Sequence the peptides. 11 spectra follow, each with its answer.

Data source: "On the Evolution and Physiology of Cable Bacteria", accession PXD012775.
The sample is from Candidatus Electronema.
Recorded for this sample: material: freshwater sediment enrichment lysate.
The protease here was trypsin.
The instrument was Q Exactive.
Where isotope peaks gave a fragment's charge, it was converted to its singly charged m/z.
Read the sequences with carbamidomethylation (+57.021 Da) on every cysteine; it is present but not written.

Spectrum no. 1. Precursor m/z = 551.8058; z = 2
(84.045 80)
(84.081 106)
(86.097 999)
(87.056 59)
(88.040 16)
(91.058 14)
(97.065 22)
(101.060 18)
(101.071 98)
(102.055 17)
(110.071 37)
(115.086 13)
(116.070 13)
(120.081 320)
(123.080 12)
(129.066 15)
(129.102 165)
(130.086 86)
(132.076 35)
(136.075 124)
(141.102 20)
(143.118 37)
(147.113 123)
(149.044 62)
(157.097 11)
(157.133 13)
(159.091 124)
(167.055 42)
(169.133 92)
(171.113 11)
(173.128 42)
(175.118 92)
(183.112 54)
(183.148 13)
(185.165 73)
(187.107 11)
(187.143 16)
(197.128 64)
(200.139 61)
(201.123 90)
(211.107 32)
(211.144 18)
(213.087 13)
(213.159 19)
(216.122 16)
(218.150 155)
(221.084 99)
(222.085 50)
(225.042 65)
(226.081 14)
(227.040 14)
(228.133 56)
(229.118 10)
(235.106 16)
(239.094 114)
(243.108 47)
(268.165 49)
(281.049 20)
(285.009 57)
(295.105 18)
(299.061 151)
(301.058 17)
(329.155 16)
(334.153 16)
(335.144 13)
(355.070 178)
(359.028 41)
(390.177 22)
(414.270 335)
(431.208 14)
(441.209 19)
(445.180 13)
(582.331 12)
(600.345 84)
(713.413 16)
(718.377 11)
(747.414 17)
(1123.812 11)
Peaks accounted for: 86.097 is imm. L/I | 414.270 is y4 | 120.081 is imm. F | 129.102 is y1-H2O | 218.150 is y2 | 159.091 is imm. W | 147.113 is y1 | 84.081 is imm. K-NH3 | 101.071 is imm. Q | 169.133 is int PV-CO | 201.123 is y2-NH3 | 130.086 is y1-NH3 | 600.345 is y5 | 84.045 is imm. Q-NH3 | 197.128 is int PV | 200.139 is a2 | 87.056 is imm. N | 228.133 is b2 | 268.165 is int PVA | 243.108 is int NQ | 143.118 is int VA-CO | 211.107 is b2-NH3 | 390.177 is int NQF | 747.414 is y6 | 334.153 is int FW | 431.208 is int FWP | 171.113 is int VA
Candidates:
#1 INQFWPVAK [99%]
Molecular formula: C54H79N13O12

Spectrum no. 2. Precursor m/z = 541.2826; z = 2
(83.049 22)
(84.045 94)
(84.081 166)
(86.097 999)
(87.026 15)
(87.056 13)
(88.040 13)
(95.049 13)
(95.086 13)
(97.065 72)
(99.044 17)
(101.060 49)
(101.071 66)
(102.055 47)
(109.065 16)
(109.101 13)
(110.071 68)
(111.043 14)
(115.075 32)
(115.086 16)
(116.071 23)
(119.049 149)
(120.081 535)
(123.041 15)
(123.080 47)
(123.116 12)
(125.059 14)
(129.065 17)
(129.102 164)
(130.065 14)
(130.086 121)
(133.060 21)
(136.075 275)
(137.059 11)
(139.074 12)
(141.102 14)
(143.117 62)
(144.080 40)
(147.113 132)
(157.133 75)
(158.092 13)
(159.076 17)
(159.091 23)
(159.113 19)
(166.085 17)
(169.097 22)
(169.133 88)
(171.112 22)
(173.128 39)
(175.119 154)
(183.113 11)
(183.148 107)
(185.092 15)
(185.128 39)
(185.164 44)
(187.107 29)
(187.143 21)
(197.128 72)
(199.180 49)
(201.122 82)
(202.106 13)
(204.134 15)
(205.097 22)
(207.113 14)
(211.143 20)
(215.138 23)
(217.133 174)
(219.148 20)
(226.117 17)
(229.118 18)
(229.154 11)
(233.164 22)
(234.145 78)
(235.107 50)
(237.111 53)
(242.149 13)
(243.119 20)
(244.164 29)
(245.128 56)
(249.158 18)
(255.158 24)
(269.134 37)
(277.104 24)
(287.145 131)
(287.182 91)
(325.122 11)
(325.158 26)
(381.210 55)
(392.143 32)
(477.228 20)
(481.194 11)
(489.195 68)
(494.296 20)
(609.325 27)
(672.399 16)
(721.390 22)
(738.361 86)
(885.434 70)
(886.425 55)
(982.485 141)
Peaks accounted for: 86.097 is imm. L/I | 120.081 is imm. F | 217.133 is int PF-CO | 84.081 is imm. K-NH3 | 129.102 is y1-H2O | 982.485 is y8 | 147.113 is y1 | 130.086 is y1-NH3 | 84.045 is imm. E-H2O | 169.133 is a2 | 738.361 is y6 | 201.122 is int DI-CO | 234.145 is y2 | 197.128 is b2 | 885.434 is y7 | 489.195 is int PFED | 245.128 is int PF | 381.210 is y3 | 235.107 is int FS | 102.055 is imm. E | 392.143 is int FED | 609.325 is y5 | 494.296 is y4 | 229.118 is int DI | 207.113 is int FS-CO | 88.040 is imm. D
Candidates:
#1 VPFEDIFSK [99%]
Molecular formula: C52H76N10O15

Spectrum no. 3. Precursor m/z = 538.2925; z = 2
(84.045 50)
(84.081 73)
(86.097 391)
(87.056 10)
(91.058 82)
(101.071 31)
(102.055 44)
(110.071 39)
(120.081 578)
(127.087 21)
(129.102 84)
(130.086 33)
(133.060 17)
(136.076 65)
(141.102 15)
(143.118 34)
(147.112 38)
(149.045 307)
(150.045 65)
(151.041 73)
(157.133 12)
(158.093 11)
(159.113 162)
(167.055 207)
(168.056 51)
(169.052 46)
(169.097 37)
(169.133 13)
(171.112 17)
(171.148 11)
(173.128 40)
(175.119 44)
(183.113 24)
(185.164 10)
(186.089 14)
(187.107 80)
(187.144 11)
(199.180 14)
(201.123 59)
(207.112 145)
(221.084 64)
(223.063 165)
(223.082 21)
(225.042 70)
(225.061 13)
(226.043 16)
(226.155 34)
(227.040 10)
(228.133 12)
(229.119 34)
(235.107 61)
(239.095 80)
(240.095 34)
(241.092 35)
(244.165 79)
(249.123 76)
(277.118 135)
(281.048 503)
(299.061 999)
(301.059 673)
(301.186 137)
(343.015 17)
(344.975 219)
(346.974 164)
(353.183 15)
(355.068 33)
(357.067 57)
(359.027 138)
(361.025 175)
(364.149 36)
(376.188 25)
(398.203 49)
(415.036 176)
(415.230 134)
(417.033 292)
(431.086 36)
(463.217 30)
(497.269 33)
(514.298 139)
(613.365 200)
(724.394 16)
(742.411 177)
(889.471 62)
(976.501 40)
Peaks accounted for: 120.081 is imm. F | 613.365 is y6 | 742.411 is y7 | 159.113 is a2 | 514.298 is y5 | 301.186 is y3 | 415.230 is y4 | 129.102 is y1-H2O | 187.107 is b2 | 244.165 is y2 | 84.081 is imm. K-NH3 | 889.471 is y8 | 84.045 is imm. E-H2O | 398.203 is y4-NH3 | 102.055 is imm. E | 976.501 is y9 | 147.112 is y1 | 169.097 is b2-H2O | 364.149 is int SFE | 226.155 is y2-H2O | 130.086 is y1-NH3 | 497.269 is y5-NH3 | 463.217 is b4 | 376.188 is int FEV | 724.394 is y7-H2O | 87.056 is imm. N
Candidates:
#1 VSFEVVNGPK [99%]
Molecular formula: C49H78N12O15

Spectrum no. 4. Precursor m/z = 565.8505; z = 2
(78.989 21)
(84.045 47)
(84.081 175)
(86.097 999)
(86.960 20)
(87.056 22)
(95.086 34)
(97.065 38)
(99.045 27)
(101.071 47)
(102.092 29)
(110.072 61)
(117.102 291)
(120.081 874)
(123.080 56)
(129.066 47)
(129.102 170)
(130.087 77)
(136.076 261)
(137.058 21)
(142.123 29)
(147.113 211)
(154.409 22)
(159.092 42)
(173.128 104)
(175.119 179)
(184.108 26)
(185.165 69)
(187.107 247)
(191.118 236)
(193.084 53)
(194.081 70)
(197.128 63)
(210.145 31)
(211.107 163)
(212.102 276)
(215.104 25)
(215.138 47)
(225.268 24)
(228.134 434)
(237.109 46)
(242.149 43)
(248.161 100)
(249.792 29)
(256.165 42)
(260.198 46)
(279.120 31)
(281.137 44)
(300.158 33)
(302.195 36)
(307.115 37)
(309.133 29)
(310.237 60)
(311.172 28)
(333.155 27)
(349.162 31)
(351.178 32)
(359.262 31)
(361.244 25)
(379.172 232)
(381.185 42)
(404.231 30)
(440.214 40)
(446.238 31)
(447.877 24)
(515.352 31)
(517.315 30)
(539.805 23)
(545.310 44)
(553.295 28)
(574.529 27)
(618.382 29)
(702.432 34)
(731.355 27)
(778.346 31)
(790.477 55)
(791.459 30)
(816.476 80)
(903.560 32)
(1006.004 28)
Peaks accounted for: 86.097 is imm. L/I | 120.081 is imm. F | 228.134 is b2 | 147.113 is y1 | 84.081 is imm. K-NH3 | 129.102 is y1-H2O | 211.107 is b2-NH3 | 130.087 is y1-NH3 | 790.477 is y7 | 84.045 is imm. Q-NH3 | 101.071 is imm. Q | 260.198 is y2 | 242.149 is int QI | 256.165 is int GVV | 903.560 is y8 | 515.352 is y5 | 359.262 is y3 | 446.238 is int IFQG | 333.155 is int FQG
Candidates:
#1 VQIFQGVVLK [99%]
Molecular formula: C54H91N13O13

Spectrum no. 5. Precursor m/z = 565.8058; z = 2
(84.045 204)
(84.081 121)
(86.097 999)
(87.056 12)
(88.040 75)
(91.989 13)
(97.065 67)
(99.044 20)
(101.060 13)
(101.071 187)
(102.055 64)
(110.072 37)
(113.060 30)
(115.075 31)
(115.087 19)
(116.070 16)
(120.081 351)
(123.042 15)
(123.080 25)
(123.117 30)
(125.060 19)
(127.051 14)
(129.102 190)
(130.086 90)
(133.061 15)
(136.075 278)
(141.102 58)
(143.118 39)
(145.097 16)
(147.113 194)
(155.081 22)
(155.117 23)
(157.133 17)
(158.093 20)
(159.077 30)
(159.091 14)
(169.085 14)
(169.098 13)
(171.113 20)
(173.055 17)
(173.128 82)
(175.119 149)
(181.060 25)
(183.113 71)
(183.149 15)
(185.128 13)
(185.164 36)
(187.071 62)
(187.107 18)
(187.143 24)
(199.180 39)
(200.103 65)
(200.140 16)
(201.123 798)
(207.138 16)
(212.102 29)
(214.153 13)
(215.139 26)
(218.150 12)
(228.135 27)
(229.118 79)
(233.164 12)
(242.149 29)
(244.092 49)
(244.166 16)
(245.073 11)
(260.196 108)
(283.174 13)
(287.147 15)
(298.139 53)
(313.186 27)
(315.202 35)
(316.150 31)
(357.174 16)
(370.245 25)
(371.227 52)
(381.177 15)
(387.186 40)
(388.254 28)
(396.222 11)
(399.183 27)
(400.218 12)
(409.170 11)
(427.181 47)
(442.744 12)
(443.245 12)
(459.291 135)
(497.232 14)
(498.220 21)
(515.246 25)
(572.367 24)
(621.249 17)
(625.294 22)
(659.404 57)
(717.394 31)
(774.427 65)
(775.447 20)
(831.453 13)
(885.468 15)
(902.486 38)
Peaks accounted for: 86.097 is imm. L/I | 201.123 is a2 | 84.045 is imm. Q-NH3 | 147.113 is y1 | 129.102 is y1-H2O | 101.071 is imm. Q | 459.291 is y4 | 84.081 is imm. K-NH3 | 260.196 is y2 | 130.086 is y1-NH3 | 229.118 is b2 | 88.040 is a1 | 200.103 is int AQ | 774.427 is y7 | 659.404 is y6 | 298.139 is int DSI-H2O | 371.227 is y3-NH3 | 244.092 is int QD | 387.186 is int DSIA | 902.486 is y8 | 316.150 is int DSI | 242.149 is int LQ | 388.254 is y3 | 313.186 is int IAQ | 370.245 is y3-H2O | 572.367 is y5 | 157.133 is int IA-CO | 357.174 is b3 | 885.468 is y8-NH3 | 214.153 is int LQ-CO | 185.128 is int IA | 400.218 is int SIAQ | 443.245 is y8-NH3++ | 442.744 is y8-H2O++
Candidates:
#1 DLQDSIAQIK [99%]
Molecular formula: C48H83N13O18

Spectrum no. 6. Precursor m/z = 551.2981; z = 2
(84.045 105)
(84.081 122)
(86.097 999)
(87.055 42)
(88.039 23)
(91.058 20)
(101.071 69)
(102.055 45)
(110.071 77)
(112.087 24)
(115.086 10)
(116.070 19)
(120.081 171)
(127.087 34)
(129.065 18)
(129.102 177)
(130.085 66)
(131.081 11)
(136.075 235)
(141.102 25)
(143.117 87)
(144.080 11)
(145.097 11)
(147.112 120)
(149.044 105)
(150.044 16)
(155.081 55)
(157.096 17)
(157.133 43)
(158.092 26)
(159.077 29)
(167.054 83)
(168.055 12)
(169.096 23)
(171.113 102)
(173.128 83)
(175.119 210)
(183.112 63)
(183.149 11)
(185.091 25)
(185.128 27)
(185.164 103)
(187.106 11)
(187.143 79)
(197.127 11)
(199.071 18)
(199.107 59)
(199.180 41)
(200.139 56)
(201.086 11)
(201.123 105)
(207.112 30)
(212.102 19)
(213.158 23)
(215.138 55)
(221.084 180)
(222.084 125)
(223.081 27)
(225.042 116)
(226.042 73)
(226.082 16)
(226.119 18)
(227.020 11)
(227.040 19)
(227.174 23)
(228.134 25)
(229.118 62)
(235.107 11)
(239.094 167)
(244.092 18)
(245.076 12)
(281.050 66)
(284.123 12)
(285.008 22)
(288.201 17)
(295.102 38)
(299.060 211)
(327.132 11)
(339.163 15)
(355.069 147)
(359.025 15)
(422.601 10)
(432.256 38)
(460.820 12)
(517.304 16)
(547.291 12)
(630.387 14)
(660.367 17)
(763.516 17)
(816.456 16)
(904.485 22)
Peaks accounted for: 86.097 is imm. L/I | 175.119 is y1 | 171.113 is a2 | 199.107 is b2 | 432.256 is y4 | 158.092 is y1-NH3 | 112.087 is imm. R-NH3 | 88.039 is imm. D | 660.367 is y6 | 288.201 is y2 | 816.456 is y8
Candidates:
#1 TPSGVLDSGLR [99%]
Molecular formula: C46H80N14O17

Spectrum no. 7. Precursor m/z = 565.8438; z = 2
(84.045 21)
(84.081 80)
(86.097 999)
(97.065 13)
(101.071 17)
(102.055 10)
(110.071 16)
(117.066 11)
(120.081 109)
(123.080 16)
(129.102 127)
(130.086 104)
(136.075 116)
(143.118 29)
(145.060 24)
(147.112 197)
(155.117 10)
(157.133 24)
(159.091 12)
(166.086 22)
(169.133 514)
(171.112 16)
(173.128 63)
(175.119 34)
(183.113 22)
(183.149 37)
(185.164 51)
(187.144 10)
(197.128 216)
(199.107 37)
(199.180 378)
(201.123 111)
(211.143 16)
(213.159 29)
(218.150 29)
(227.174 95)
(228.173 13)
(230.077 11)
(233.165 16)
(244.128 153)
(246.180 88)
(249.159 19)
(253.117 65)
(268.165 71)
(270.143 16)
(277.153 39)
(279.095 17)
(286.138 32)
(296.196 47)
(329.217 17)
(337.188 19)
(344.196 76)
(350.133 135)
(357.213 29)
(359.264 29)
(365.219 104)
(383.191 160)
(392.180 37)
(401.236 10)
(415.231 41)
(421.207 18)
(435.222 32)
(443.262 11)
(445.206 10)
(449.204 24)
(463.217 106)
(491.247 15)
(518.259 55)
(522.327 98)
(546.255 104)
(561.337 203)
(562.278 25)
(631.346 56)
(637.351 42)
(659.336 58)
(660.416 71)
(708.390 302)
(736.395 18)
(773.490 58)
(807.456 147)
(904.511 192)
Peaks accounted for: 86.097 is imm. L/I | 169.133 is int PV-CO | 199.180 is a2 | 708.390 is y6 | 197.128 is int PV | 147.112 is y1 | 904.511 is y8 | 383.191 is int PVAD | 807.456 is y7 | 350.133 is int ADY | 129.102 is y1-H2O | 136.075 is imm. Y | 463.217 is int ADYL | 130.086 is y1-NH3 | 546.255 is int PVADY | 522.327 is y4 | 227.174 is b2 | 246.180 is y2 | 84.081 is imm. K-NH3 | 268.165 is int PVA | 659.336 is int PVADYL | 185.164 is int LV-CO | 637.351 is y5 | 277.153 is int YL | 392.180 is int DYL | 183.149 is int LP-CO | 286.138 is int VAD | 213.159 is int LV | 359.264 is y3 | 143.118 is int VA-CO | 449.204 is int VADY | 249.159 is int YL-CO | 279.095 is int DY | 211.143 is int LP | 171.112 is int VA | 491.247 is int DYLV
Candidates:
#1 LLPVADYLVK [99%]
Molecular formula: C55H91N11O14

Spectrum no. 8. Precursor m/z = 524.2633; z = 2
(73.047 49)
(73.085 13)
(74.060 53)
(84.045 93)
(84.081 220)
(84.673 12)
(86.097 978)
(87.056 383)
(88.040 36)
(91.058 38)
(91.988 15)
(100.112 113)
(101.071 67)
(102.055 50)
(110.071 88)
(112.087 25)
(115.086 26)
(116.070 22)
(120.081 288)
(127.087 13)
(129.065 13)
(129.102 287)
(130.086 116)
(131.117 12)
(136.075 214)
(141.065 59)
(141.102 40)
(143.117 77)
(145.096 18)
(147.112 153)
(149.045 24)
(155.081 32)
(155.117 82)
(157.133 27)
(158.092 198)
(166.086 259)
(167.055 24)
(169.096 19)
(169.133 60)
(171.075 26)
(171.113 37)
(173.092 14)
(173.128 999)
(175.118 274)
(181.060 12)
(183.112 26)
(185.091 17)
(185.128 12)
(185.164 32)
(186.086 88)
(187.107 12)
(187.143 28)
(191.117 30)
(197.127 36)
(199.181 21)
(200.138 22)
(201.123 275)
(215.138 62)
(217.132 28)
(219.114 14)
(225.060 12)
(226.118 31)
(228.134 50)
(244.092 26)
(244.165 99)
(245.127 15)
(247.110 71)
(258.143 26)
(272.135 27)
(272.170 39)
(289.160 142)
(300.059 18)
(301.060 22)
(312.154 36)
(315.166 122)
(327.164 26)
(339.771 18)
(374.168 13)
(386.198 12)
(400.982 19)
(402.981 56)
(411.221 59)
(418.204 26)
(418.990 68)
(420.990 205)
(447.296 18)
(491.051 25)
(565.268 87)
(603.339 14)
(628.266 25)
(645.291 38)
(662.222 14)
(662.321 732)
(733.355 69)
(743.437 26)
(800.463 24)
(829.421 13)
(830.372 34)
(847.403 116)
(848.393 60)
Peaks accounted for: 173.128 is a2 | 86.097 is imm. L/I | 662.321 is y5 | 87.056 is imm. N | 120.081 is imm. F | 201.123 is b2 | 175.118 is y1 | 158.092 is y1-NH3 | 289.160 is y2 | 315.166 is b3 | 847.403 is y7 | 84.045 is imm. E-H2O | 186.086 is int NA | 565.268 is y4 | 733.355 is y6 | 228.134 is int LN | 102.055 is imm. E | 141.102 is int AP-CO | 645.291 is y5-NH3 | 830.372 is y7-NH3 | 217.132 is int PF-CO | 272.135 is y2-NH3 | 244.092 is int EN | 418.204 is y3 | 183.112 is b2-H2O | 112.087 is imm. R-NH3 | 200.138 is int LN-CO | 169.096 is int AP | 245.127 is int PF | 374.168 is int PFE | 386.198 is b4
Candidates:
#1 SLNAPFENR [99%]
Molecular formula: C45H70N14O15

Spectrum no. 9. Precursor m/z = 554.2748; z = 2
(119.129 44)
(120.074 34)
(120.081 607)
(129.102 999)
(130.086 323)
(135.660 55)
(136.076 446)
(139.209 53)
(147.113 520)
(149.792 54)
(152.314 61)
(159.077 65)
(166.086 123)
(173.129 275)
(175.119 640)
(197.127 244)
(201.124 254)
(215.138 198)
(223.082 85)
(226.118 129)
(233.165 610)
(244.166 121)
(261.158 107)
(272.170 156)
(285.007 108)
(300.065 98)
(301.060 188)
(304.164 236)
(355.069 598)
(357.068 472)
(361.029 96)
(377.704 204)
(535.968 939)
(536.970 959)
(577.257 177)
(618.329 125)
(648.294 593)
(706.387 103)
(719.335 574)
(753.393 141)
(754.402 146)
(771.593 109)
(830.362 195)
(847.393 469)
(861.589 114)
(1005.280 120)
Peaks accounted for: 175.119 is y1 | 233.165 is a2 | 120.081 is imm. F | 648.294 is y6 | 719.335 is y7 | 847.393 is y8 | 304.164 is y2 | 830.362 is y8-NH3 | 577.257 is y5 | 261.158 is b2
Candidates:
#1 FLQAAGSEER [99%]
Molecular formula: C47H74N14O17

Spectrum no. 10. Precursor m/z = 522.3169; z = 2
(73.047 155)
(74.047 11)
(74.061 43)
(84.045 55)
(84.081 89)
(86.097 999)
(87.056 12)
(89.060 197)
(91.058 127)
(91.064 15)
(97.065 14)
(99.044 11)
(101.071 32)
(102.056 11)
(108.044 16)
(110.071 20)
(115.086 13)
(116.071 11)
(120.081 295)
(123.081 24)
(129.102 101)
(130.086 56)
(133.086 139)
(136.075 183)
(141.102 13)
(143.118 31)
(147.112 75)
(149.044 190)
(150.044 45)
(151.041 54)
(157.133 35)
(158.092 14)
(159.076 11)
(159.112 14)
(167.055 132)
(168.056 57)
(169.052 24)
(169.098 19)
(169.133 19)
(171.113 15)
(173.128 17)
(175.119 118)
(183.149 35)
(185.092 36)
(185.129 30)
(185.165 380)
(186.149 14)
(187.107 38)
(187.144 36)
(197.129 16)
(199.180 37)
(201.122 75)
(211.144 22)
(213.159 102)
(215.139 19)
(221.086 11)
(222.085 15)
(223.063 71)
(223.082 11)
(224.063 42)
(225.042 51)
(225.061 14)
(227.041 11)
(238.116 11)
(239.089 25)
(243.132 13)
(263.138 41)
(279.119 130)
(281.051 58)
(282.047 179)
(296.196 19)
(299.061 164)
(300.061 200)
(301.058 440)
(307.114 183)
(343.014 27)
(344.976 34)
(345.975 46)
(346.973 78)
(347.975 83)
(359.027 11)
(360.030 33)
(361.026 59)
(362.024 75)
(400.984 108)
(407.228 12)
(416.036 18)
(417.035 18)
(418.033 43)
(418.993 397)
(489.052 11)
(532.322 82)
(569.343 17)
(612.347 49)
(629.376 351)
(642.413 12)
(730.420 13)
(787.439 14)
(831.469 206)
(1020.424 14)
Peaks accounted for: 86.097 is imm. L/I | 185.165 is a2 | 629.376 is y5 | 120.081 is imm. F | 831.469 is y7 | 175.119 is y1 | 213.159 is b2 | 532.322 is y4 | 612.347 is y5-NH3 | 74.061 is imm. T | 296.196 is b3-H2O | 158.092 is y1-NH3 | 730.420 is y6 | 407.228 is y7-H2O++
Candidates:
#1 IVTTPPIFR [95%]
Molecular formula: C50H82N12O12

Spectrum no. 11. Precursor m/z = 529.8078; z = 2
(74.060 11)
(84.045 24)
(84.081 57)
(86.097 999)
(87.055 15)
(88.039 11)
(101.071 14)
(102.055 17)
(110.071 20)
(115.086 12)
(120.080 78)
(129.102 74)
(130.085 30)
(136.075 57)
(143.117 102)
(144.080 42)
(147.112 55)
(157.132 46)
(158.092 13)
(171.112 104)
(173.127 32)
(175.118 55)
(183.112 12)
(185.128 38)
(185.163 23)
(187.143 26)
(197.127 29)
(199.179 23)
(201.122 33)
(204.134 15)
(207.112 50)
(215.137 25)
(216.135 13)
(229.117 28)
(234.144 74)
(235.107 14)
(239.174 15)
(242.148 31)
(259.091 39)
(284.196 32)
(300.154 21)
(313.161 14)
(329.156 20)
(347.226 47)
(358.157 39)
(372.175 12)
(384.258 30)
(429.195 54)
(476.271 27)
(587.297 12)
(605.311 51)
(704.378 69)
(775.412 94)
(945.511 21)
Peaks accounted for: 86.097 is imm. L/I | 171.112 is b2 | 143.117 is a2 | 775.412 is y7 | 129.102 is y1-H2O | 234.144 is y2 | 704.378 is y6 | 84.081 is imm. K-NH3 | 147.112 is y1 | 429.195 is int AVEE | 605.311 is y5 | 347.226 is y3 | 157.132 is int IA-CO | 358.157 is int VEE | 259.091 is int EE | 185.128 is int IA | 201.122 is int IS | 284.196 is b3 | 173.127 is int IS-CO | 242.148 is int GIA | 130.085 is y1-NH3 | 229.117 is int VE | 476.271 is y4 | 84.045 is imm. E-H2O | 300.154 is int AVE | 945.511 is y9 | 102.055 is imm. E | 216.135 is y2-H2O | 183.112 is int IS-H2O | 372.175 is int EEI | 587.297 is y5-H2O
Candidates:
#1 LGIAVEEISK [99%]
Molecular formula: C47H83N11O16